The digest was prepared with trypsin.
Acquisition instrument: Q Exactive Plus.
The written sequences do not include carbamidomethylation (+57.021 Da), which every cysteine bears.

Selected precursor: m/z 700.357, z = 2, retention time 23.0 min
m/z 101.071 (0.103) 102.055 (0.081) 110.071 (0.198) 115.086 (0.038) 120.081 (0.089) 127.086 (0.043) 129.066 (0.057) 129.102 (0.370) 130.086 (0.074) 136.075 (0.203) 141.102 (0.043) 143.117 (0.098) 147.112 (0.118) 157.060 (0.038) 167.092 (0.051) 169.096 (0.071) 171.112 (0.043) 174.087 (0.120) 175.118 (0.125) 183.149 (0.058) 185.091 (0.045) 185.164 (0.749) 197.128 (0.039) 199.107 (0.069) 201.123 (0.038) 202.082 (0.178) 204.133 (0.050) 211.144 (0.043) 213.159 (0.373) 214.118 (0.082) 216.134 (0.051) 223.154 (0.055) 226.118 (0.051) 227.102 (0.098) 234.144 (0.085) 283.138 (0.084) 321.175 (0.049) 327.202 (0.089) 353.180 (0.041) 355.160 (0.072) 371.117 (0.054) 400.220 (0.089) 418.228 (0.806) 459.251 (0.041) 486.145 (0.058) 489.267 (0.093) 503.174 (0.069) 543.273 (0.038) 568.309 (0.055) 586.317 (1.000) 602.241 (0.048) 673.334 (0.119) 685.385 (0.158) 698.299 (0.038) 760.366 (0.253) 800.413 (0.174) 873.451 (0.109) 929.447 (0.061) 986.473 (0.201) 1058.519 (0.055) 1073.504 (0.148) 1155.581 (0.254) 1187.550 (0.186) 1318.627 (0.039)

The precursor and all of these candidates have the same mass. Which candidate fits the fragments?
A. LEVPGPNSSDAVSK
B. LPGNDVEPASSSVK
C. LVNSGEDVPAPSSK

The peptide is LVNSGEDVPAPSSK (C). Matching b and y ions: 3 for A, 2 for B and 14 for C.

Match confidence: 99%
Peak identities: 147.112 [y1+], 234.144 [y2+], 321.175 [y3+], 418.228 [y4+], 489.267 [y5+], 586.317 [y6+], 685.385 [y7+], 800.413 [y8+], 929.447 [y9+], 986.473 [y10+], 1073.504 [y11+], 1187.550 [y12+], 213.159 [b2+], 327.202 [b3+], 129.102 [y1-H2O+], 130.086 [y1-NH3+], 216.134 [y2-H2O+], 400.220 [y4-H2O+], 568.309 [y6-H2O+], 698.299 [b7-NH3+], 185.164 [a2+], 141.102 [PA-CO internal], 169.096 [PA internal], 174.087 [NS-CO internal], 185.091 [PS internal], 197.128 [VP internal], 202.082 [NS internal], 214.118 [VN internal], 353.180 [PAPS internal], 102.055 [imm. E]